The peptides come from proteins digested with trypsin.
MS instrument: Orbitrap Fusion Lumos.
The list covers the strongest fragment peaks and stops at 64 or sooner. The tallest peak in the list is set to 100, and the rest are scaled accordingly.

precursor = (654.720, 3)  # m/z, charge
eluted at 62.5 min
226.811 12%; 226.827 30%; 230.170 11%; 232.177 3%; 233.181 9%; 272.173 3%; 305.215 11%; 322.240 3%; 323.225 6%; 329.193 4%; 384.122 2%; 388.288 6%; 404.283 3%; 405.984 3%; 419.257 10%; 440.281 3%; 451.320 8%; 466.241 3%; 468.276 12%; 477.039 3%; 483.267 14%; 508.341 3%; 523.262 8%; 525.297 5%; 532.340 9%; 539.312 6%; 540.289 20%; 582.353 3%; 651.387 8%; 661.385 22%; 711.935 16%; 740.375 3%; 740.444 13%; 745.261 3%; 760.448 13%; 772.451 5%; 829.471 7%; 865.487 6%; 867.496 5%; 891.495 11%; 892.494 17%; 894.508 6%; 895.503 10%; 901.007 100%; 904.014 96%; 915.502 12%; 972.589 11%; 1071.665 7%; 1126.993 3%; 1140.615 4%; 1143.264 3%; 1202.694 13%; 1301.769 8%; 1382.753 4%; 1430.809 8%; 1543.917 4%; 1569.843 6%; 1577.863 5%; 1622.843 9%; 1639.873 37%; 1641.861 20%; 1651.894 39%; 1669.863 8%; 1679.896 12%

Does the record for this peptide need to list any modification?
Yes. Modification list: a TMTpro tag on the N-terminus and a TMTpro tag on K7.

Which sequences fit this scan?
[TMTpro]-NLEVMVK[TMTpro]GPGPGR
Match confidence: near certain, 99%
Lower-ranked matches: n/a

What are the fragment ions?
[(661.385, "b3"), (540.289, "y6"), (711.935, "b7^2"), (483.267, "y5"), (760.448, "b4"), (1202.694, "y9"), (740.444, "b8^2"), (972.589, "y7"), (891.495, "b5"), (305.215, "intact tag"), (419.257, "b1"), (532.340, "b2"), (523.262, "y6-NH3"), (1430.809, "y11"), (1301.769, "y10"), (651.387, "y10^2"), (1071.665, "y8"), (772.451, "y12^2"), (329.193, "y3"), (466.241, "y5-NH3")]

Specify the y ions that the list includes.
y3, y5, y6, y7, y8, y9, y10, y11 and y12.

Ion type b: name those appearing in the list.
b1, b2, b3, b4, b5, b7 and b8.

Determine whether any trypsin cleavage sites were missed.
n = 1; after K7.